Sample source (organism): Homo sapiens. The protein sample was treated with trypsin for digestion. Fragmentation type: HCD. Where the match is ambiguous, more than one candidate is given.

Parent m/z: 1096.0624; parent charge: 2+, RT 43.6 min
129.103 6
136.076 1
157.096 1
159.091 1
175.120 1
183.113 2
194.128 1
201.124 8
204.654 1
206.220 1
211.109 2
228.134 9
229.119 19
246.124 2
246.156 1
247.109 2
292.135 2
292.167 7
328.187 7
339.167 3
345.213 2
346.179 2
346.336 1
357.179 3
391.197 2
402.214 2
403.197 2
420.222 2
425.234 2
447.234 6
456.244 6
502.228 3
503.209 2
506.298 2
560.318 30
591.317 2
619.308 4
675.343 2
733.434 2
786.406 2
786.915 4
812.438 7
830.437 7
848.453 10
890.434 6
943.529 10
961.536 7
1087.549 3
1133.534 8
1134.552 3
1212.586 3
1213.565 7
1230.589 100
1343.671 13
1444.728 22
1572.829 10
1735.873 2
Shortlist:
1. VEVQYKTLPGWNTDISNAR (confident)
Monoisotopic mass: 2190.1069 Da
Share of listed intensity explained: 87%
Species: Homo sapiens
Order not fixed by the main ion series: V1-E2, G10-W11, N12-T13, S16-N17
Peak labels: 136.076 = immonium Y, 159.091 = immonium W, 175.120 = y1, 201.124 = a2, 211.109 = b2-H2O, 228.134 = internal VQ, 229.119 = b2, 246.156 = y2, 292.167 = internal YK, 328.187 = b3, 339.167 = internal EVQ-H2O, 357.179 = internal EVQ, 391.197 = internal VQY, 420.222 = internal QYK, 447.234 = y4, 456.244 = b4, 506.298 = internal YKTL, 560.318 = y5, 591.317 = a5, 619.308 = b5, 675.343 = y6, 786.915 = y14++, 830.437 = b7-H2O, 848.453 = b7, 890.434 = y8, 943.529 = b8-H2O, 961.536 = b8, 1087.549 = precursor-NH3++, 1133.534 = y10, 1212.586 = y11-H2O, 1213.565 = y11-NH3, 1230.589 = y11, 1343.671 = y12, 1444.728 = y13, 1572.829 = y14, 1735.873 = y15